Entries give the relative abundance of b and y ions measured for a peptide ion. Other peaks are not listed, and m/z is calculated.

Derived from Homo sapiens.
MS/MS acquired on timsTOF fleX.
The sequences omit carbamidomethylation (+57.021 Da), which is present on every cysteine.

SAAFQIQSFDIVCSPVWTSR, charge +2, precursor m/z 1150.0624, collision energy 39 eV
* mass: 363.199 | i: 7587 | ion: y3+
* mass: 549.278 | i: 9106 | ion: y4+
* mass: 618.325 | i: 1697 | ion: b6+
* mass: 648.346 | i: 7143 | ion: y5+
* mass: 745.399 | i: 4375 | ion: y6+
* mass: 746.383 | i: 9999 | ion: b7+
* mass: 832.431 | i: 5537 | ion: y7+
* mass: 833.415 | i: 2322 | ion: b8+
* mass: 980.484 | i: 4018 | ion: b9+
* mass: 992.462 | i: 6249 | ion: y8+
* mass: 1091.530 | i: 3125 | ion: y9+
* mass: 1095.510 | i: 1071 | ion: b10+
* mass: 1208.595 | i: 7319 | ion: b11+
* mass: 1307.663 | i: 893 | ion: b12+
* mass: 1467.694 | i: 4196 | ion: b13+
* mass: 1553.742 | i: 4821 | ion: y13+

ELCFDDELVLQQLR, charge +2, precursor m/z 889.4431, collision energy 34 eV
* mass: 403.165 | i: 5981 | ion: b3+
* mass: 544.320 | i: 9481 | ion: y4+
* mass: 657.404 | i: 9999 | ion: y5+
* mass: 665.260 | i: 3918 | ion: b5+
* mass: 756.473 | i: 2370 | ion: y6+
* mass: 780.287 | i: 928 | ion: b6+
* mass: 869.557 | i: 2783 | ion: y7+
* mass: 998.599 | i: 2370 | ion: y8+
* mass: 1022.414 | i: 5258 | ion: b8+
* mass: 1113.626 | i: 2062 | ion: y9+
* mass: 1121.482 | i: 8866 | ion: b9+
* mass: 1228.653 | i: 5053 | ion: y10+
* mass: 1234.566 | i: 4536 | ion: b10+
* mass: 1362.625 | i: 4536 | ion: b11+

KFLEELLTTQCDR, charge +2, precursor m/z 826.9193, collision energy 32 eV
* mass: 290.146 | i: 5000 | ion: y2+
* mass: 450.177 | i: 4135 | ion: y3+
* mass: 518.297 | i: 7211 | ion: b4+
* mass: 578.235 | i: 7402 | ion: y4+
* mass: 647.340 | i: 2595 | ion: b5+
* mass: 679.283 | i: 4904 | ion: y5+
* mass: 760.424 | i: 5288 | ion: b6+
* mass: 780.331 | i: 9999 | ion: y6+
* mass: 873.508 | i: 4326 | ion: b7+
* mass: 893.415 | i: 4423 | ion: y7+
* mass: 974.556 | i: 3942 | ion: b8+
* mass: 1135.541 | i: 5288 | ion: y9+
* mass: 1264.584 | i: 6059 | ion: y10+

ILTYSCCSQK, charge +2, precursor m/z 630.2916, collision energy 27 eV
* mass: 227.175 | i: 2416 | ion: b2+
* mass: 328.223 | i: 3708 | ion: b3+
* mass: 491.286 | i: 2079 | ion: b4+
* mass: 522.234 | i: 2585 | ion: y4+
* mass: 682.265 | i: 3427 | ion: y5+
* mass: 769.297 | i: 5058 | ion: y6+
* mass: 932.360 | i: 1011 | ion: y7+
* mass: 1033.408 | i: 9999 | ion: y8+
* mass: 1146.492 | i: 3371 | ion: y9+

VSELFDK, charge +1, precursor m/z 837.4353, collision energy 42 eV
* mass: 316.150 | i: 5522 | ion: b3+
* mass: 409.208 | i: 9272 | ion: y3+
* mass: 429.234 | i: 4792 | ion: b4+
* mass: 522.292 | i: 4792 | ion: y4+
* mass: 576.303 | i: 4480 | ion: b5+
* mass: 651.335 | i: 9999 | ion: y5+
* mass: 738.367 | i: 5727 | ion: y6+

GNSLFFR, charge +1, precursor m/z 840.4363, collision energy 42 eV
* mass: 259.104 | i: 9999 | ion: b3+
* mass: 372.188 | i: 9574 | ion: b4+
* mass: 519.256 | i: 9154 | ion: b5+
* mass: 582.340 | i: 7465 | ion: y4+
* mass: 666.325 | i: 8027 | ion: b6+
* mass: 669.372 | i: 7743 | ion: y5+

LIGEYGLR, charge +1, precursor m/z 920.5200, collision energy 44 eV
* mass: 345.224 | i: 9999 | ion: y3+
* mass: 413.239 | i: 8637 | ion: b4+
* mass: 508.288 | i: 7612 | ion: y4+
* mass: 633.324 | i: 7953 | ion: b6+
* mass: 694.352 | i: 8295 | ion: y6+
* mass: 746.408 | i: 6020 | ion: b7+

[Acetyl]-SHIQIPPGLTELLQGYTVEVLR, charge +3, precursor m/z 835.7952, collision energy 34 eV
* mass: 288.203 | i: 6747 | ion: y2+
* mass: 493.277 | i: 6586 | ion: b9++
* mass: 508.251 | i: 4919 | ion: b4+
* mass: 516.314 | i: 4443 | ion: y4+
* mass: 532.790 | i: 7221 | ion: y9++
* mass: 589.332 | i: 4682 | ion: y10++
* mass: 608.322 | i: 5161 | ion: b11++
* mass: 615.382 | i: 3332 | ion: y5+
* mass: 621.336 | i: 9999 | ion: b5+
* mass: 645.874 | i: 7299 | ion: y11++
* mass: 664.864 | i: 7065 | ion: b12++
* mass: 716.430 | i: 5395 | ion: y6+
* mass: 718.388 | i: 4602 | ion: b6+
* mass: 721.406 | i: 5952 | ion: b13++
* mass: 813.946 | i: 5634 | ion: b15++
* mass: 815.441 | i: 2459 | ion: b7+
* mass: 879.493 | i: 4047 | ion: y7+
* mass: 895.478 | i: 5873 | ion: b16++
* mass: 936.515 | i: 4523 | ion: y8+
* mass: 943.025 | i: 7065 | ion: y17++
* mass: 946.002 | i: 3095 | ion: b17++
* mass: 985.547 | i: 714 | ion: b9+
* mass: 1064.573 | i: 3015 | ion: y9+
* mass: 1177.658 | i: 5078 | ion: y10+
* mass: 1215.637 | i: 4443 | ion: b11+
* mass: 1290.742 | i: 714 | ion: y11+
* mass: 1328.721 | i: 5000 | ion: b12+
* mass: 1441.805 | i: 2539 | ion: b13+

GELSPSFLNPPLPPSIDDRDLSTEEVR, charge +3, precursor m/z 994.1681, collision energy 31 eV
* mass: 403.230 | i: 6547 | ion: y3+
* mass: 718.341 | i: 5356 | ion: b7+
* mass: 816.397 | i: 9999 | ion: y14++
* mass: 864.924 | i: 5834 | ion: y15++
* mass: 1018.518 | i: 7382 | ion: y18++
* mass: 1075.540 | i: 6069 | ion: y19++
* mass: 1334.618 | i: 1071 | ion: y11+